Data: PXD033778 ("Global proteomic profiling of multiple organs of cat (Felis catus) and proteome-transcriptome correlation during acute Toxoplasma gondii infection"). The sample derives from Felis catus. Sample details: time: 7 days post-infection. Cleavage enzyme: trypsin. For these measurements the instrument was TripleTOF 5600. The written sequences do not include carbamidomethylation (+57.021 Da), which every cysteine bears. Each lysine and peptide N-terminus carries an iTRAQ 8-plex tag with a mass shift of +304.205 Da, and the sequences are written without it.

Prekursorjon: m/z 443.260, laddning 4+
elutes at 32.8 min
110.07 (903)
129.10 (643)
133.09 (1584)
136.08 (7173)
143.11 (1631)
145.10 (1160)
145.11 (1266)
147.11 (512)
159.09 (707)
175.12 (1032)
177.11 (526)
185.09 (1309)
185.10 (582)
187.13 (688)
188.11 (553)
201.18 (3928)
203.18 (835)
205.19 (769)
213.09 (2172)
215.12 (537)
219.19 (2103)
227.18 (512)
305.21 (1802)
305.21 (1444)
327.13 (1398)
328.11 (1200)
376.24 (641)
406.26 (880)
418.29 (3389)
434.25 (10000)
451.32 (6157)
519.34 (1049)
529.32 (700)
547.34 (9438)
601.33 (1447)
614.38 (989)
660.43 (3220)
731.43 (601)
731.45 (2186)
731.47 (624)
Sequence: ELLAVPDNYK (prob. 99%)
Mods: only the fixed ones
Chemical formula: C67[13C]14H132N18[15N]2O23
Matched intensity: 62%
From protein: Phosphoserine aminotransferase (PSAT1, A0ABI7Y154)
Position in protein: 62-71
Taxon: Felis catus
Stretches of unproven order: V5-N8
Identified fragments: 451.32 -> y1 | 614.38 -> y2 | 434.25 -> b1 | 547.34 -> b2 | 660.43 -> b3 | 731.45 -> b4 | 529.32 -> b2-H2O | 406.26 -> a1 | 519.34 -> a2 | 185.09 -> int PD-CO | 213.09 -> int PD | 327.13 -> int PDN | 136.08 -> imm Y | 305.21 -> whole tag